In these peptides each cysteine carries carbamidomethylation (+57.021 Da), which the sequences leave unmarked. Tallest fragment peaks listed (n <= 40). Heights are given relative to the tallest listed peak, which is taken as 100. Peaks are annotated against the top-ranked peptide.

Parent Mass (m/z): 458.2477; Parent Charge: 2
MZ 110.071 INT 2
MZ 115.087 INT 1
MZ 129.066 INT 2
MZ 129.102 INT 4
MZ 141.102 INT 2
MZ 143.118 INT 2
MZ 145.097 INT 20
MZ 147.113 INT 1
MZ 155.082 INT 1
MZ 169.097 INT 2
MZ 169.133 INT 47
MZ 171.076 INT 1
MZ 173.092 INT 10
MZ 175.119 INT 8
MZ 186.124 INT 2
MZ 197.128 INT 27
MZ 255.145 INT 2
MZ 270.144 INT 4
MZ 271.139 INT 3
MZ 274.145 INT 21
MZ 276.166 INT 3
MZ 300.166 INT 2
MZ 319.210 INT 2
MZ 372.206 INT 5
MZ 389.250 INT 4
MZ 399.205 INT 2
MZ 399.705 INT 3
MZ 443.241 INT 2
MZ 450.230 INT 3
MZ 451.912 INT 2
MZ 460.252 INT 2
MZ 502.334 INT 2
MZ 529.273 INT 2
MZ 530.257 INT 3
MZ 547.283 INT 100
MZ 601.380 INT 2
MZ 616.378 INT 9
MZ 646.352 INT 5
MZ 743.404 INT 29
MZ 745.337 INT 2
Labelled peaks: 175.12 [y1], 276.17 [y2], 450.23 [y4], 547.28 [y5], 274.15 [y5^2], 646.35 [y6], 743.40 [y7], 372.21 [y7^2], 173.09 [b2], 270.14 [b3], 529.27 [y5-H2O], 530.26 [y5-NH3], 155.08 [b2-H2O], 145.10 [a2], 141.10 [internal AP-CO], 169.10 [internal AP], 169.13 [internal PV-CO], 197.13 [internal PV]
Interpretation: TAPVPSSTR
Reliability: confident
Mods: none
Calculated mass: 914.4821 Da
Error: -1.4 ppm
Intensity explained: 84%
Bonds covered: 6 of 8
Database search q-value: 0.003
Source protein: Predicted 3'-5' exonuclease (A0A0F7ST55)
Taxon: Phaffia rhodozyma
Neutral mass: 914.481 Da
Residues the ladder does not order: T1-A2

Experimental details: The sample was taken from Phaffia rhodozyma. Recorded for this sample: strain: CBS 6938; genotype: wild type; material: cells; time: 12 h culture; extract: K-ε-GG ubiquitin remnant peptide enrichment. Cleaved with trypsin. MS/MS on Q Exactive HF-X, fragmentation by HCD.